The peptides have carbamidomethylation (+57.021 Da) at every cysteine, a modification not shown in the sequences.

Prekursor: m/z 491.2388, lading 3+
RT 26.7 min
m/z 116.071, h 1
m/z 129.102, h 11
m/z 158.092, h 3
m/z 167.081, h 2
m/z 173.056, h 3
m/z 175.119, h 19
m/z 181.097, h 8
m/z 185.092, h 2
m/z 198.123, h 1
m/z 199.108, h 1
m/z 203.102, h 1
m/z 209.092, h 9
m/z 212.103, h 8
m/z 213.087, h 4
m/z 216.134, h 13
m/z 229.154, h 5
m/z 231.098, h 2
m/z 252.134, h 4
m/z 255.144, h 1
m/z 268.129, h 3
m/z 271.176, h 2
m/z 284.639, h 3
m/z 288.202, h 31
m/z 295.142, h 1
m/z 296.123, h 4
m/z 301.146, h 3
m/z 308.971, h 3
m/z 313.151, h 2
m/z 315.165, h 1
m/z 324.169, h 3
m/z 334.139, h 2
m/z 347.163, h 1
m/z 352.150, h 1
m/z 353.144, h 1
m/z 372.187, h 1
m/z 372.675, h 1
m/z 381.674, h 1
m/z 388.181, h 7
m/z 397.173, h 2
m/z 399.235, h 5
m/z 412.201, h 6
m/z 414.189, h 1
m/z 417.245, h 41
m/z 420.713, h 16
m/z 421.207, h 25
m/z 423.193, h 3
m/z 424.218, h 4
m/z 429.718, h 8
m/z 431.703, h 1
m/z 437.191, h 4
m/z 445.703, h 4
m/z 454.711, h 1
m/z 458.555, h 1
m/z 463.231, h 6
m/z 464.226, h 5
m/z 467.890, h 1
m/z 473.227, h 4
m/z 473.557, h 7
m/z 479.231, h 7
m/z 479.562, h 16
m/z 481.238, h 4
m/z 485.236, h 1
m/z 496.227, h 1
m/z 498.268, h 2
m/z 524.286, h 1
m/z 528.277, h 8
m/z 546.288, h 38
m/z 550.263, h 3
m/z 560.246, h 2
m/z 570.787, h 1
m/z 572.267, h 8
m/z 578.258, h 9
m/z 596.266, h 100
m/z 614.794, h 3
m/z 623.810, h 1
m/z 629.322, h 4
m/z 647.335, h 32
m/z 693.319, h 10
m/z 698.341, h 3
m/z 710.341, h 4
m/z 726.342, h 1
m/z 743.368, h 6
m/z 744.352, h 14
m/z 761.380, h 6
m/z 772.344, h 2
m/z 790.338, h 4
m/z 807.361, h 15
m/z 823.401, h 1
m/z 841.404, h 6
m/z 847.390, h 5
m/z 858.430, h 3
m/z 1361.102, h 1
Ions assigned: [(158.092, "y1-NH3"), (167.081, "int(PS-H2O)"), (173.056, "int(GD)"), (175.119, "y1"), (185.092, "int(PS)"), (198.123, "int(SK-H2O)"), (199.108, "a2"), (203.102, "int(TE-CO)"), (209.092, "b2-H2O"), (212.103, "int(PN)"), (213.087, "int(DP)"), (216.134, "int(SK)"), (231.098, "int(TE)"), (271.176, "y2-NH3"), (288.202, "y2"), (295.142, "int(PNT-H2O)"), (296.123, "b3-H2O"), (313.151, "int(PNT)"), (315.165, "y5-H2O(2+)"), (324.169, "y5(2+)"), (347.163, "b7-H2O(2+)"), (372.187, "y6-H2O(2+)"), (372.675, "y6-NH3(2+)"), (388.181, "int(SKGD)"), (399.235, "y3-H2O"), (417.245, "y3"), (420.713, "y7-H2O(2+)"), (421.207, "y7-NH3(2+)"), (424.218, "b4-H2O"), (429.718, "y7(2+)"), (454.711, "b9-H2O(2+)"), (473.227, "int(TEEI)"), (481.238, "b5-H2O"), (485.236, "precursor-H2O(3+)"), (528.277, "y4-H2O"), (546.288, "y4"), (570.787, "y10-H2O(2+)"), (596.266, "b6-H2O"), (614.794, "y11-NH3(2+)"), (629.322, "y5-H2O"), (647.335, "y5"), (693.319, "b7-H2O"), (743.368, "y6-H2O"), (744.352, "y6-NH3"), (761.380, "y6"), (807.361, "b8-H2O"), (841.404, "y7-NH3"), (858.430, "y7")]
Proposed peptide: EPSKGDPNTEEIR (confidence 0.99)
Modified residues: none
Monoisotopic mass: 1470.6951 Da
Explained intensity: 75%
Bond coverage: 7 of 12
Precursor neutral mass: 1470.695 Da

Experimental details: The sample analysed here came from Homo sapiens. Proteins were proteolysed with trypsin. MS2 fragmentation method: HCD.